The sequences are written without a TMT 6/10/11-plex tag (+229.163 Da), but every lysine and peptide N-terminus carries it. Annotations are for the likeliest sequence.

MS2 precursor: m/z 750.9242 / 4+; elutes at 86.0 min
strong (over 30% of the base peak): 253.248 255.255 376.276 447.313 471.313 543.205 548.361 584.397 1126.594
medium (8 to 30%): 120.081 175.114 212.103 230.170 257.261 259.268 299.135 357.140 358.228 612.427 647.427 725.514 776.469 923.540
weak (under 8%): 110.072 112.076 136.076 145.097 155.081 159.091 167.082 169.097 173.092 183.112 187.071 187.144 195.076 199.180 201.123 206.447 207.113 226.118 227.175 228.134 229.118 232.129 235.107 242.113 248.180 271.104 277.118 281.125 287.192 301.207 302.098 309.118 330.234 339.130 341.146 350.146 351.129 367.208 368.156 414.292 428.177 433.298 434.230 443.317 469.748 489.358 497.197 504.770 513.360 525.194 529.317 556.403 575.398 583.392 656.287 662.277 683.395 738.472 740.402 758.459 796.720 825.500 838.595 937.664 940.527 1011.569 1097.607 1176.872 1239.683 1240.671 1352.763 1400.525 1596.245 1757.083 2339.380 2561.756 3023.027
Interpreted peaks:
120.081: immonium F
145.097: TA-CO internal
155.081: PG internal
173.092: TA internal
183.112: VT-H2O internal
187.071: DA internal
199.180: IL-CO internal
201.123: VT internal
207.113: SF-CO internal
212.103: NP internal
227.175: IL internal
228.134: LN internal
229.118: DI internal
230.170: intact tag
235.107: SF internal
242.113: PGS internal
277.118: FE internal
281.125: PNS-H2O internal
287.192: b_1
299.135: PNS internal
302.098: DAD internal
330.234: a_2
357.140: PGSD internal
358.228: b_2
376.276: y_1
428.177: PGSDA internal
443.317: a_3
447.313: y_2
471.313: b_3
543.205: PGSDAD internal
548.361: y_3
556.403: a_4
584.397: b_4
647.427: y_4
662.277: PNSSFE internal
738.472: b_6
758.459: y_5-H2O
776.469: y_5
825.500: b_7
923.540: y_6
940.527: b_8
1011.569: b_9
1097.607: y_8
1126.594: b_10
1239.683: b_11
1352.763: b_12
Shortlist:
1) GAILPGSDADIIILNPNSSFEVTAK (prob. 99%)
Modifications: only the fixed ones; Elemental formula: C129[13C]8H224N30[15N]2O42; Theoretical neutral mass: 2999.6585 Da; From protein: dihydropyrimidinase (KIW84_020585, A0A9D4Y6S0); Neutral mass: 2999.668 Da; Order not shown by the fragments: P5-G6, I13-N17

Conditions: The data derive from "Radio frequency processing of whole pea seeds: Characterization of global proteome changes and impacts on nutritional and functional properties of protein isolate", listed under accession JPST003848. This one is from Lathyrus oleraceus subsp. oleraceus. The sample: material: seed protein isolate. The protease here was trypsin. The instrument was Q Exactive.